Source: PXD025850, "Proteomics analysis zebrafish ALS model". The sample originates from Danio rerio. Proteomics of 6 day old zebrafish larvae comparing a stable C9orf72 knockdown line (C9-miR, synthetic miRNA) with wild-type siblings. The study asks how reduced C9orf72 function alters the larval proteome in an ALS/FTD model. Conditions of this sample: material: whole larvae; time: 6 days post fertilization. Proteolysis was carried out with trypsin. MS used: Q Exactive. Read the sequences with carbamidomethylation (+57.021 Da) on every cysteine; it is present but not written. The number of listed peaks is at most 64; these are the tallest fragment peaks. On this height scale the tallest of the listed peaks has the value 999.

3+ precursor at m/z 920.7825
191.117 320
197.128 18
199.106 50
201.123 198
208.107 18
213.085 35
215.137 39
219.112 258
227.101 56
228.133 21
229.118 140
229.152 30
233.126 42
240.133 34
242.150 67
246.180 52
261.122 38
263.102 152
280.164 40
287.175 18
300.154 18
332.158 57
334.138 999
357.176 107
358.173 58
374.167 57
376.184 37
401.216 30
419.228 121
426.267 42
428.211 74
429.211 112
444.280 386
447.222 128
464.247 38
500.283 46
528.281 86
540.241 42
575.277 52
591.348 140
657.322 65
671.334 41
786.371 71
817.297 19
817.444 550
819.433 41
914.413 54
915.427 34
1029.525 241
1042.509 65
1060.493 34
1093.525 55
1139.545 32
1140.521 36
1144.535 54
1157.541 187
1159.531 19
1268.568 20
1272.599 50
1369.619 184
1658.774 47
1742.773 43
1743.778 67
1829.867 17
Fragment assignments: {"191.117": "a2", "199.106": "internal PT", "201.123": "internal TV", "213.085": "internal DP", "219.112": "b2", "227.101": "internal PE", "229.118": "internal DL", "229.152": "y2-NH3", "233.126": "internal PY-CO", "242.150": "internal LQ", "246.180": "y2", "261.122": "internal PY", "263.102": "internal FD", "287.175": "y5-H2O^2", "300.154": "internal AVE", "332.158": "internal PYA", "334.138": "b3", "357.176": "internal DLQ", "358.173": "internal PPY", "374.167": "internal PEF", "376.184": "internal FDL", "419.228": "a4", "426.267": "y4-H2O", "429.211": "b4-H2O", "444.280": "y4", "447.222": "b4", "528.281": "internal PPYAV", "575.277": "b5", "591.348": "y5", "657.322": "internal PPYAVE", "671.334": "internal PEFPTV", "817.444": "y7", "915.427": "b8-NH3", "1029.525": "y9", "1093.525": "y19^2", "1144.535": "y10", "1658.774": "y14"}
Match: AFDLQPPYAVEEQKDPDPEFPTVK
Confidence: fairly high
Molecular formula: C127H186N28O41 | Precursor error: -2.7 ppm | Explained intensity: 79% | Backbone bonds with an ion: 11 of 23 | From protein: Phosphoglucomutase-2 (pgm2, Q6NYE3) | Precursor neutral mass: 2759.326 Da